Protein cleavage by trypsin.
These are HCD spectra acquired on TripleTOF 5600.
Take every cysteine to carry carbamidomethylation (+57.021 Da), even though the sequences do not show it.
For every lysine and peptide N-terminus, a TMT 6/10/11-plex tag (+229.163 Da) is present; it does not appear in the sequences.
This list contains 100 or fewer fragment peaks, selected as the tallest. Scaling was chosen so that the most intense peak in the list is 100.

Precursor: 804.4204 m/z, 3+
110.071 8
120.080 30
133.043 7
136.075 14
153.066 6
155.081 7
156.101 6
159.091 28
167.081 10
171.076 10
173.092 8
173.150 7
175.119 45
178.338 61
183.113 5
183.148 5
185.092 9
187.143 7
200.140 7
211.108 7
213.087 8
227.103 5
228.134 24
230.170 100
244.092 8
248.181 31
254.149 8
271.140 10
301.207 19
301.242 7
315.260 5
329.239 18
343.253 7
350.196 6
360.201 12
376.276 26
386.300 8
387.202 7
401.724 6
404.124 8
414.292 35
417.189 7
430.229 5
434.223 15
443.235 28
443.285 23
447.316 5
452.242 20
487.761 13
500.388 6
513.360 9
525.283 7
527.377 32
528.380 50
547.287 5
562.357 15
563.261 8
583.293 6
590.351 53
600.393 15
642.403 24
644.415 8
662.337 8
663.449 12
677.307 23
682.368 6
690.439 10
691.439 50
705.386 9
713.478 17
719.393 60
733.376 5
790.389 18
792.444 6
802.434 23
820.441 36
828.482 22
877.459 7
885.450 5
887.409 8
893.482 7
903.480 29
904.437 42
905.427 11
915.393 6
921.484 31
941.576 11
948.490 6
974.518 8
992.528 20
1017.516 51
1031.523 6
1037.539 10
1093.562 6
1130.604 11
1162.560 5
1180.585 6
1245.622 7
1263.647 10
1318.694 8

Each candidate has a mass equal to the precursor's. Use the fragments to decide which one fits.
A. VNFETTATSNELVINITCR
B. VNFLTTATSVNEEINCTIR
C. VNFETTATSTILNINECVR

Which one? C, VNFETTATSTILNINECVR.

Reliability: 99%
Peak identities: imm F = 120.08 | imm C(cam) = 133.04 | y1+ = 175.12 | intact tag = 230.17 | a1+ = 301.24 | b1+ = 329.24 | int NEC = 404.12 | y3-NH3+ = 417.19 | y3+ = 434.22 | b2+ = 443.29 | a3+ = 562.36 | y4+ = 563.26 | b3+ = 590.35 | y5+ = 677.31 | b4+ = 719.39 | y6+ = 790.39 | a5+ = 792.44 | b5-H2O+ = 802.43 | b5+ = 820.44 | y7-NH3+ = 887.41 | b6-H2O+ = 903.48 | y7+ = 904.44 | b6+ = 921.48 | b7-H2O+ = 974.52 | b7+ = 992.53 | y8+ = 1017.52 | b8+ = 1093.56 | y9+ = 1130.60 | b9+ = 1180.59 | b10-H2O+ = 1263.65 | y11+ = 1318.69